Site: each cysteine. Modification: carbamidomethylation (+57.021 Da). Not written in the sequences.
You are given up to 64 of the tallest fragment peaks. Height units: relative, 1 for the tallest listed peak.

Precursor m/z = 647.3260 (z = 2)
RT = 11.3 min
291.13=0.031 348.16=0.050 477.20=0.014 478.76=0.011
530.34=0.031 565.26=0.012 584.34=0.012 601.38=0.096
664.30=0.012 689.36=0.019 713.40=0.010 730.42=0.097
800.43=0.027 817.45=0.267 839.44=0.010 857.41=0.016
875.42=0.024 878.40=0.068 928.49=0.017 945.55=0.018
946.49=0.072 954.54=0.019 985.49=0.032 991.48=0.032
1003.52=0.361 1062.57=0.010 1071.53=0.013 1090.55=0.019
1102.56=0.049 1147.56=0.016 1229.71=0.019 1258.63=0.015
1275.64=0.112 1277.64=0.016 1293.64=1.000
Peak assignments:
* 530.34 = y4+
* 601.38 = y5+ +A
* 730.42 = y6+ +E
* 817.45 = y7+ +S
* 946.49 = y8+ +E
* 1003.52 = y9+ +G
* 291.13 = b2+ +(+27.99)-YV
* 348.16 = b3+ +G
* 477.20 = b4+ +E
* 713.40 = y6-NH3+
* 800.43 = y7-NH3+
* 928.49 = y8-H2O+
* 1293.64 = p+
Candidate sequences:
1. (+27.99)-YVGESEANIRK (90%)
Mods: formylation on the N-terminus
Monoisotopic mass: 1292.6361 Da
Precursor mass error: +1.1 ppm
Cleavages seen: 6 of 10
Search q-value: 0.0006
From protein: Vesicle-fusing ATPase (Nsf, P46460)
Residues: 294-304
Organism: Mus musculus
Stretches of unproven order: Y1-V2, N8-K11

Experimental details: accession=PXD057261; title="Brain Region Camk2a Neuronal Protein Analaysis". The analysed material came from Mus musculus. Experimental condition: extract: BONCAT-labelled protein enrichment (DBCO beads). Peptides were produced with trypsin as the protease. The spectra were recorded on timsTOF Pro.